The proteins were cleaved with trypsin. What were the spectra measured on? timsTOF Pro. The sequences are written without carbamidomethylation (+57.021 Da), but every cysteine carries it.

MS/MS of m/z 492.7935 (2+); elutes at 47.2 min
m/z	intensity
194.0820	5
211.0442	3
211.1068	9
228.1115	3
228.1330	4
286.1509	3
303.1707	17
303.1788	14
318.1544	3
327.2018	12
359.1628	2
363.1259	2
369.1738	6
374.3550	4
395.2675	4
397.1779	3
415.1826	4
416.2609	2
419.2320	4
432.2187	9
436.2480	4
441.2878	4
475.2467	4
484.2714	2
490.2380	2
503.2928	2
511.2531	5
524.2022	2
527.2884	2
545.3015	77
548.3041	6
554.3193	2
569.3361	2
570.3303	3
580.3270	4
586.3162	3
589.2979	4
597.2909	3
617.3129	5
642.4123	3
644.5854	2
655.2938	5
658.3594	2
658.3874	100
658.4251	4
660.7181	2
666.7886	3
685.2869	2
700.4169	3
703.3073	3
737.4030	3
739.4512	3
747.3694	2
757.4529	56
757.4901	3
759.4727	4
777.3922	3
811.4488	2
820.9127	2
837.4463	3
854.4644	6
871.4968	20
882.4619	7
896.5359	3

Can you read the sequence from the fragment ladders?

A precursor at m/z 492.7935 with charge 2+ means a neutral mass of 983.572 Da.

y fragments, read from the C-terminus, starting with one water and one proton (19.018):
y2 303.1788: +284.1610 = a gap, perhaps Q + R
y3 432.2187: +129.0399 = E
y4 545.3015: +113.0828 = L/I
y5 658.3874: +113.0859 = L/I
y6 757.4529: +99.0655 = V
y7 871.4968: +114.0439 = N
Remaining mass between the last y ion and MH+: 113.08 = L/I

Stepping through the b ions from the N-terminus, beginning from a proton (1.007):
b2 228.1330: +227.1257 = a gap, perhaps A + R, or L/I + N, or Q + V
b3 327.2018: +99.0688 = V

Putting the steps together: LNVLLE[284.1610 Da]. This is not a full sequence. Leu and Ile weigh the same, so both are written L.

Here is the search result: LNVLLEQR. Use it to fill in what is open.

284.1610: QR, 284.160 by calculation
The whole peptide comes to 983.576 Da, against 983.572 measured.

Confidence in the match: 99%
Marked peaks: [(303.1788, "y2"), (432.2187, "y3"), (545.3015, "y4"), (658.3874, "y5"), (757.4529, "y6"), (871.4968, "y7"), (436.2480, "y7++"), (228.1330, "b2"), (327.2018, "b3"), (286.1509, "y2-NH3"), (527.2884, "y4-H2O"), (739.4512, "y6-H2O"), (854.4644, "y7-NH3"), (211.1068, "b2-NH3"), (484.2714, "int LLEQ")]